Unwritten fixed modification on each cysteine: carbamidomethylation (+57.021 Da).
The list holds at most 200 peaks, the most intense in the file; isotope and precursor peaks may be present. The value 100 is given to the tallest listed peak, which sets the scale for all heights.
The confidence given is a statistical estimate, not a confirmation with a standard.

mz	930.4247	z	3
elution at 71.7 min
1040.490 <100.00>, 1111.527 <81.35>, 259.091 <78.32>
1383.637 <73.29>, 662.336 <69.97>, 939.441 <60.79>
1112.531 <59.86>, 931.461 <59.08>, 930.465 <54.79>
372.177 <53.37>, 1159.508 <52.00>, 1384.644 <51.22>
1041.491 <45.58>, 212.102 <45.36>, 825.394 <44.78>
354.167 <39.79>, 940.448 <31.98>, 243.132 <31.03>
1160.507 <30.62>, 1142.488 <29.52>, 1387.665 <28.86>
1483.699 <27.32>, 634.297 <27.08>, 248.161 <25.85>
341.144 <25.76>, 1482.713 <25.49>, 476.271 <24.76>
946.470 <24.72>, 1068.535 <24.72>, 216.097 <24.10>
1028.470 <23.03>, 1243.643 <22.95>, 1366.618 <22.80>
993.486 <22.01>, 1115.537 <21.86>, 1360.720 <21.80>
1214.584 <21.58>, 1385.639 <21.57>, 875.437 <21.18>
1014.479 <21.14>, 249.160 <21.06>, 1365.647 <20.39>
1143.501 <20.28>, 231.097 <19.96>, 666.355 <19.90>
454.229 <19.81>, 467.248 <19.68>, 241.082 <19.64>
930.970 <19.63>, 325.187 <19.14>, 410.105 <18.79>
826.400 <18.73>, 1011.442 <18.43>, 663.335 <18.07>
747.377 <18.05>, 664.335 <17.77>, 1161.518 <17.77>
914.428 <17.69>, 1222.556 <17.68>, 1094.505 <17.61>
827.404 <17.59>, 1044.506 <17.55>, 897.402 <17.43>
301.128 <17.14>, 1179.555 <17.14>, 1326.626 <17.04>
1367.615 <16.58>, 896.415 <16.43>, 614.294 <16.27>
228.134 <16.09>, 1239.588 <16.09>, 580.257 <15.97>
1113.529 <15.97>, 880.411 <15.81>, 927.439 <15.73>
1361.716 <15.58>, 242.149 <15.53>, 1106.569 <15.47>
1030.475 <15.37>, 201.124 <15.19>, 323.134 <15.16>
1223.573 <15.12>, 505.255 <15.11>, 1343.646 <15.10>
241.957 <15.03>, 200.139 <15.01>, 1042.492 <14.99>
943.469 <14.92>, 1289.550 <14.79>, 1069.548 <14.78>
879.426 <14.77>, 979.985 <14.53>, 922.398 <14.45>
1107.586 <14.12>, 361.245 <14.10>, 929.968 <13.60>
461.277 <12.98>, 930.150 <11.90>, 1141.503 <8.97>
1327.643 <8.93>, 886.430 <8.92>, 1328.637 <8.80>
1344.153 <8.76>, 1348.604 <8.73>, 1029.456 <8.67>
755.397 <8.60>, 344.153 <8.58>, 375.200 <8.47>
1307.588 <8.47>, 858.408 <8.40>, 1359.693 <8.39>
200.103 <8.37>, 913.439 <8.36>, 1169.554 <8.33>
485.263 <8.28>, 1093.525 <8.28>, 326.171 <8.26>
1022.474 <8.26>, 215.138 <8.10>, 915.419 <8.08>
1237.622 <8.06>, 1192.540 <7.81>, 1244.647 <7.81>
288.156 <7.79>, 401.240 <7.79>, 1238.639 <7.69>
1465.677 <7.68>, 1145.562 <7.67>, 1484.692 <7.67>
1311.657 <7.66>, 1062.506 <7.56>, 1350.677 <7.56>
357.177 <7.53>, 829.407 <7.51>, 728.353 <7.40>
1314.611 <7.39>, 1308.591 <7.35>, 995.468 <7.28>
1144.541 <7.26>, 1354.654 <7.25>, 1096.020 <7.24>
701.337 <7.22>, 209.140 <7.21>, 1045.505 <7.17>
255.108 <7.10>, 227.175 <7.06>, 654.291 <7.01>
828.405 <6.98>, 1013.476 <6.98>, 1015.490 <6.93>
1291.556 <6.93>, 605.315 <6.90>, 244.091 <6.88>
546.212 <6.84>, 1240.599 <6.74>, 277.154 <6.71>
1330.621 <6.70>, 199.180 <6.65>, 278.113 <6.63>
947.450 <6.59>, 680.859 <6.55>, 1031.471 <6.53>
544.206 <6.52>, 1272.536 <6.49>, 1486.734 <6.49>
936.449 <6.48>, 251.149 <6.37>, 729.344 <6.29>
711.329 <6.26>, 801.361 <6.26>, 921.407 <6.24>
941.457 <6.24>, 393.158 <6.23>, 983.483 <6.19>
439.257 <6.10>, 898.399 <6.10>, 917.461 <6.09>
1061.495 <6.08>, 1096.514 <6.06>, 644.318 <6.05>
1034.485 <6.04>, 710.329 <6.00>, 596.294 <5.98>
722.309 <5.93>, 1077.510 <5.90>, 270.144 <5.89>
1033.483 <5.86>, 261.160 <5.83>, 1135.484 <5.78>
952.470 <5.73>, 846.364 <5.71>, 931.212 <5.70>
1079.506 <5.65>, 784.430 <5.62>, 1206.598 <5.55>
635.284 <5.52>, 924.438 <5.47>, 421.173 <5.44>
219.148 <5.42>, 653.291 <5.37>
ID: EEILENWN(deam)MFVGSQATNYGEDLTK
Match confidence: toss-up
Alternatives: EEILENWNMFVGSQATNYGEDLTK picked at isotope +1, toss-up; EEILEN(deam)WNMFVGSQATNYGEDLTK, long shot
Taxon: Homo sapiens
Interpreted peaks (top candidate): 248.16 y(2), 361.25 y(3), 476.27 y(4), 605.32 y(5), 662.34 y(6), 825.39 y(7), 939.44 y(8), 1040.49 y(9), 1111.53 y(10), 1239.59 y(11), 1326.63 y(12), 1383.64 y(13), 1482.71 y(14), 1330.62 y(23)++, 259.09 b(2), 372.18 b(3), 485.26 b(4), 728.35 b(6), 914.43 b(7), 1029.46 b(8), 644.32 y(6)-H2O, 1022.47 y(9)-H2O, 1093.53 y(10)-H2O, 1094.51 y(10)-NH3, 1222.56 y(11)-NH3, 1366.62 y(13)-NH3, 1465.68 y(14)-NH3, 241.08 b(2)-H2O, 354.17 b(3)-H2O, 467.25 b(4)-H2O, 596.29 b(5)-H2O, 710.33 b(6)-H2O, 711.33 b(6)-NH3, 896.42 b(7)-H2O, 897.40 b(7)-NH3, 1011.44 b(8)-H2O, 1142.49 b(9)-H2O, 1289.55 b(10)-H2O, 231.10 a(2), 886.43 a(7), 199.18 internal IL-CO, 200.10 internal QA, 215.14 internal LT, 216.10 internal SQ, 227.18 internal IL, 243.13 internal EI, 244.09 internal EN, 278.11 internal NY, 301.13 internal NW, 357.18 internal LEN, 663.34 y(6) isotope, 826.40 y(7) isotope, 827.40 y(7) 2nd isotope, 828.41 y(7) 3rd isotope, 898.40 b(7)-NH3 isotope, 940.45 y(8) isotope, 941.46 y(8) 2nd isotope, 1041.49 y(9) isotope, 1042.49 y(9) 2nd isotope, 1112.53 y(10) isotope, 1113.53 y(10) 2nd isotope, 1143.50 b(9)-H2O isotope, 1240.60 y(11) isotope, 1367.62 y(13)-NH3 isotope, 1384.64 y(13) isotope, 1385.64 y(13) 2nd isotope

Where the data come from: Taxon: Homo sapiens. The sample: strain: HCA2-hTert; material: primary fibroblasts; genotype: ATG5 knockout; treatment: heavy SILAC labeling (13C6 Arg, 13C6 Lys); time: 4 days of labeling; medium: SILAC MEM with 15% dialyzed FBS; setting: confluent quiescent culture; fraction: 4. The peptides result from digestion with trypsin. Dissociation method: HCD.